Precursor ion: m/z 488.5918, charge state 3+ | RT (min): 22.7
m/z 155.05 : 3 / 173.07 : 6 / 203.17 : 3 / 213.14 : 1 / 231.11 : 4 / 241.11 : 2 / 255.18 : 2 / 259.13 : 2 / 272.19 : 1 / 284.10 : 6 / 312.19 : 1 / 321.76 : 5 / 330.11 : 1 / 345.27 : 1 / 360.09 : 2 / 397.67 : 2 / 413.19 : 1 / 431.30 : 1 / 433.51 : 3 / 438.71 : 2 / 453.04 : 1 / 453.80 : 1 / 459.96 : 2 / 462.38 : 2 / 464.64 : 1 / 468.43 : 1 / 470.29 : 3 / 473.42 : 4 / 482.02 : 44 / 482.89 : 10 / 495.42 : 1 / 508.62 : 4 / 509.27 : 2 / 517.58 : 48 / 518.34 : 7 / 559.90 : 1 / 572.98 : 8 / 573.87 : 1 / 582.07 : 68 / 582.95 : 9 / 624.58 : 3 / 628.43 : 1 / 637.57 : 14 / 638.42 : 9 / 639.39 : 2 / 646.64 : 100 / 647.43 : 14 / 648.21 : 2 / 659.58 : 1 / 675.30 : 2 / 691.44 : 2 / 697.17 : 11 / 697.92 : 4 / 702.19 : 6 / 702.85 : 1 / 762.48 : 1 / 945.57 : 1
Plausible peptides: {"ATEEAPARPAPTPR": "99%"}
Theoretical neutral mass: 1462.7528 Da; Precursor mass error: +0.5 ppm; Measured neutral mass: 1462.754 Da; Residues the ladder does not order: A7-A10, P11-R14
Ions assigned: 155.05 (b2-18), 173.07 (b2), 284.10 (b3-18), 321.76 (y9^3+), 433.51 (y8^2+), 470.29 (y4), 482.02 (y9^2+), 517.58 (y10^2+), 572.98 (y11-18^2+), 582.07 (y11^2+), 637.57 (y12-18^2+), 646.64 (y12^2+), 697.17 (y13^2+)

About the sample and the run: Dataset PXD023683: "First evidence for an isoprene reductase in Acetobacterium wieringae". Recorded for this sample: organism: enrichment culture (Acetobacterium wieringae and Comamonas sp.); material: cells; medium: H2/bicarbonate minimal medium; treatment: no isoprene; time: 10 days. The protease here was trypsin. Spectra were recorded on Orbitrap Fusion Lumos using HCD fragmentation. Fragment m/z values are accurate only to about 0.5.